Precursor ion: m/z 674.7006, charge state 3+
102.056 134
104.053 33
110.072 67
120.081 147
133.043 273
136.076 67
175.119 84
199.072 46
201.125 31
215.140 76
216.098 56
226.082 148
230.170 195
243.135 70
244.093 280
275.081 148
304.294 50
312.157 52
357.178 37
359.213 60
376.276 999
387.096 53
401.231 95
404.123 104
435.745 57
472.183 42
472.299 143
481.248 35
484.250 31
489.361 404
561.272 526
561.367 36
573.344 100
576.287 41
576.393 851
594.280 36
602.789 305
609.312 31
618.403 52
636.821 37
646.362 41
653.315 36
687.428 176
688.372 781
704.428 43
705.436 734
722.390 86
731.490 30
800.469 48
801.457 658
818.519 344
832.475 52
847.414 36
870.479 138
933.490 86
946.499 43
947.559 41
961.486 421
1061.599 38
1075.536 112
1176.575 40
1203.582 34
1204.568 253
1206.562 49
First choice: [TMT6plex]-EITDLC[Carbamidomethyl]NELESLK[TMT6plex]
Posterior probability: 99%
Other candidates: none close
Modifications: a TMT 6/10/11-plex tag on the N-terminus, carbamidomethylation on C6 and a TMT 6/10/11-plex tag on K13; Elemental formula: C81[13C]8H150N18[15N]2O30S; Explained intensity: 75%; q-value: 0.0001; Protein: Kinectin 1 (Ktn1, A0A8I6A4W2); Protein positions: 981-993; Taxon: Rattus norvegicus; Neutral mass: 2021.080 Da; Order taken from the database: none
What each peak is: 376.276 y1; 576.393 y3; 688.372 b4; 705.436 y4; 801.457 b5; 961.486 b6; 489.361 y2; 818.519 y5; 244.093 int. NE; 133.043 C(cam) immonium; 1204.568 b8; 230.170 tag ion; 687.428 y4-H2O; 226.082 int. NE-H2O; 275.081 int. C[Carbamidomethyl]N; 472.299 b2; 102.056 E immonium; 1075.536 b7; 404.123 int. C[Carbamidomethyl]NE; 573.344 b3; 933.490 a6; 215.140 int. IT; 243.135 int. EL; 359.213 b1; 216.098 int. NE-CO; 947.559 y6; 1176.575 a8; 1061.599 y7; 357.178 int. NEL; 201.125 int. SL

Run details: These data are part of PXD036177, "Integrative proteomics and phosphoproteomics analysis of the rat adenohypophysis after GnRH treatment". The sample under study is from Rattus norvegicus. Sample details: material: adenohypophysis; multiplexed conditions: negative control and GnRH (gonadorelin) treated. Proteolysis was carried out with trypsin. Tandem mass spectra were obtained on Q Exactive HF by means of HCD fragmentation.